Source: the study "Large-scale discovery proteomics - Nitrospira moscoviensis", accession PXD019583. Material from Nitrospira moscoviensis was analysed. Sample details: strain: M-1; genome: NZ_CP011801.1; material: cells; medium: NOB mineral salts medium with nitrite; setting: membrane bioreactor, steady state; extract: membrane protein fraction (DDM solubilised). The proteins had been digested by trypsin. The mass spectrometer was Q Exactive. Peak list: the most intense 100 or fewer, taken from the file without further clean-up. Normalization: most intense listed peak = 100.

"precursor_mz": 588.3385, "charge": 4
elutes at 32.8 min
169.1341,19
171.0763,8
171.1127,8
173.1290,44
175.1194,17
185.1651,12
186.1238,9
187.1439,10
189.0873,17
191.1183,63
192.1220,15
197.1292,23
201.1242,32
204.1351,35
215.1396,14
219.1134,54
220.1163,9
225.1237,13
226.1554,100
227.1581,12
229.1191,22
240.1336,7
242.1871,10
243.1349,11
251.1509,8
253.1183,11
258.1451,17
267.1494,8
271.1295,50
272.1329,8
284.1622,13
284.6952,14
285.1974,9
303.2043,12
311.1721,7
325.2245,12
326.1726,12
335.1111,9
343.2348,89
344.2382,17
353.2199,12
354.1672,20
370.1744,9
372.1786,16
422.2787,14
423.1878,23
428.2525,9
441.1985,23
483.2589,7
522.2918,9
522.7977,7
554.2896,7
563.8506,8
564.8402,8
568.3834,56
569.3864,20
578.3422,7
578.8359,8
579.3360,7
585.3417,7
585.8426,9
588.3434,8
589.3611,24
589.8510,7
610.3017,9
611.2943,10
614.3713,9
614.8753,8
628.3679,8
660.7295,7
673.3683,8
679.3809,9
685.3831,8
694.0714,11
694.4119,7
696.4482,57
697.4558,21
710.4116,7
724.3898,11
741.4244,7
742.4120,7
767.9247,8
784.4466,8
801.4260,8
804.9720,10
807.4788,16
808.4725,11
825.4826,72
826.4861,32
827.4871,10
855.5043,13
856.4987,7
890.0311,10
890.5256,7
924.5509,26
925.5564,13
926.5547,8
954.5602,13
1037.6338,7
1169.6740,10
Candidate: (fo)-ELTSLGLKEAKDLVEGAPKPVK
ID confidence: more likely than not
Precursor neutral mass: 2349.325 Da
Ions assigned: int. SLG-H2O 240.1336, a2 243.1349, b2-H2O 253.1183, int. SLG 258.1451, b2 271.1295, b2 M+1 272.1329, y5^2 284.6952, y5^2 M+1 285.1974, y3-H2O 325.2245, y3 343.2348, y3 M+1 344.2382, b3-H2O 354.1672, b3 372.1786, int. PKPV 422.2787, int. GLKE 428.2525, b4-H2O 441.1985, b5-H2O 554.2896, y5 568.3834, y5 M+1 569.3864, b6-H2O 611.2943, y20^3 694.0714, y20^3 M+1 694.4119, y7 696.4482, y7 M+1 697.4558, b7-H2O 724.3898, b7 742.4120, y15^2 804.9720, y8-H2O 807.4788, y8 825.4826, y8 M+1 826.4861, y8 M+2 827.4871, y17^2 890.0311, y17^2 M+1 890.5256, y9 924.5509, y9 M+1 925.5564, y9 M+2 926.5547, y10 1037.6338